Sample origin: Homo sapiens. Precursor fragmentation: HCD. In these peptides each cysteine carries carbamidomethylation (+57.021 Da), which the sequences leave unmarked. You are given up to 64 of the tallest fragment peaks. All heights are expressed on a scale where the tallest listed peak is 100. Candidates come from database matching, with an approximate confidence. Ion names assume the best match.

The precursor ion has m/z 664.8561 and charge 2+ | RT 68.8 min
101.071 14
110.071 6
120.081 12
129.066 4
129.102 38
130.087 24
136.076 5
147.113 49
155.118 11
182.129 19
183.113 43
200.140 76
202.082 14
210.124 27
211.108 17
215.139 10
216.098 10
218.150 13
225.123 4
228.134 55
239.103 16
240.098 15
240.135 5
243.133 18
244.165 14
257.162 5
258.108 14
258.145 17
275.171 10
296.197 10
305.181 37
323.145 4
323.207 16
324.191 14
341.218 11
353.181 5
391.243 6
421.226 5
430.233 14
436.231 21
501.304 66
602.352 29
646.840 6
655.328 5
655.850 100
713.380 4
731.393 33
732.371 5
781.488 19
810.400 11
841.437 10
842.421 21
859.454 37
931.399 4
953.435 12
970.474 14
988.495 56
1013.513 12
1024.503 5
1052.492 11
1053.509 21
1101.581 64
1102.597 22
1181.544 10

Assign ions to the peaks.
y1 (147.113); y2 (218.150); y3 (305.181); y5 (501.304); y6 (602.352); y7 (731.393); y8 (859.454); y8++ (430.233); y9 (988.495); y10 (1101.581); b2 (228.134); b3 (341.218); y1-H2O (129.102); y1-NH3 (130.087); y7-H2O (713.380); y8-H2O (841.437); y8-NH3 (842.421); y8-H2O++ (421.226); b2-H2O (210.124); b2-NH3 (211.108); b3-H2O (323.207); b3-NH3 (324.191); b7-H2O (810.400); a1 (101.071); a2 (200.140); parent-H2O++ (655.850); internal-IE-CO (215.139); internal-IE-H2O (225.123); internal-EQ-H2O (240.098); internal-VSA-H2O (240.135); internal-IE (243.133); internal-EQ (258.108); internal-VSA (258.145)

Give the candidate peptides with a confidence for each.
  QVIEQETPVSAK: 99%

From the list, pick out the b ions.
b2 and b3.

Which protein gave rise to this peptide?
ADP-ribosylation factor GTPase-activating protein 2 (ARFGAP2, Q8N6H7), residues 325 to 336.

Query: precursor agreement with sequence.
Since the calculated m/z is 664.8564, the error works out to -0.5 ppm.